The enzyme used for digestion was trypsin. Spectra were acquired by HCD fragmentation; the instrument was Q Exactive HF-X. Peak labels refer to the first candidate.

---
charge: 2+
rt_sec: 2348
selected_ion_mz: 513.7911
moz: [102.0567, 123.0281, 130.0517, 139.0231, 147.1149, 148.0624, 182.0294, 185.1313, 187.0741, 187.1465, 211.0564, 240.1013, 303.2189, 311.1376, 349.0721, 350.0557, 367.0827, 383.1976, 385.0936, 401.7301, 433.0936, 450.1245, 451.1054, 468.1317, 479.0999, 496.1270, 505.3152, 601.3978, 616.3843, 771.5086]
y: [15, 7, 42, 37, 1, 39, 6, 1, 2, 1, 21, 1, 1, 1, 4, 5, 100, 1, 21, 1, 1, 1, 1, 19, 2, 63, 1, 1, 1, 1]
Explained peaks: 303.2189 -> y2; 616.3843 -> y5; 401.7301 -> y7^2
Best candidate: [Gln->pyro-Glu]-QIGEALEKR
Posterior probability: 0.90
Chemical formula: C44H75N13O15
Monoisotopic mass: 1025.5506 Da
Mass error: +16.6 ppm
Intensity explained: 1%
Protein: Ribosome assembly RNA-binding protein YhbY (yhbY, A0A2R8A1C4)
Taxon: Carnobacterium divergens
Residues the ladder does not order: Q1-I2, G3-E4, A5-E7, K8-R9